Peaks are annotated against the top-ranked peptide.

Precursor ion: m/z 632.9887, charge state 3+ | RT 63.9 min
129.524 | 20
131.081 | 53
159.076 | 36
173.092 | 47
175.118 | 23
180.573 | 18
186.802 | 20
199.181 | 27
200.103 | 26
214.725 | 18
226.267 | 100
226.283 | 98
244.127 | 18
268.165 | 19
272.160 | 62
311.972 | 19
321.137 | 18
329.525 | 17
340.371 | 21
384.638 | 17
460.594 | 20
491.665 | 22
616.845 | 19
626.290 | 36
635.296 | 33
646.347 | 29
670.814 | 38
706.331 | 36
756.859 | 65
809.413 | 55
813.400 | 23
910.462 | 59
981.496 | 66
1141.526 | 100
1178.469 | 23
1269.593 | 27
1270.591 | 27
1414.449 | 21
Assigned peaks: 175.118 y1 +R | 646.347 y5 | 809.413 y6 +Y | 910.462 y7 +T | 981.496 y8 +A | 1141.526 y9 +C(cam) | 1269.593 y10 +Q | 635.296 y10^2 | 670.814 y11^2 +A | 706.331 y12^2 +A | 756.859 y13^2 +T | 813.400 y14^2 +L | 159.076 b2 +SA | 272.160 b3 +I | 626.290 y10-H2O^2 | 131.081 a2 | 173.092 TA internal | 200.103 AQ internal | 244.127 TAA internal | 1270.591 y10 13C
Putative IDs:
  SAILTAAQC(cam)ATYDEVKR (99%)
PTMs: carbamidomethylation on C9 | Chemical formula: C80H133N23O28S | Calculated mass: 1895.9411 Da | Intensity explained: 62% | Bonds covered: 12 of 16 | Protein match: Mitochondrial substrate carrier protein (CHLRE_15g641200v5, A8JHJ5) | Observed mass: 1895.944 Da

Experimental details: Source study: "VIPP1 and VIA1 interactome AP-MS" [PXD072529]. Organisms in this study: Synechocystis sp. PCC 6803 and Chlamydomonas reinhardtii. The sample: extract: co-immunoprecipitation eluate, in-gel trypsin digest. Proteolysis: trypsin. Fragmentation was done with HCD.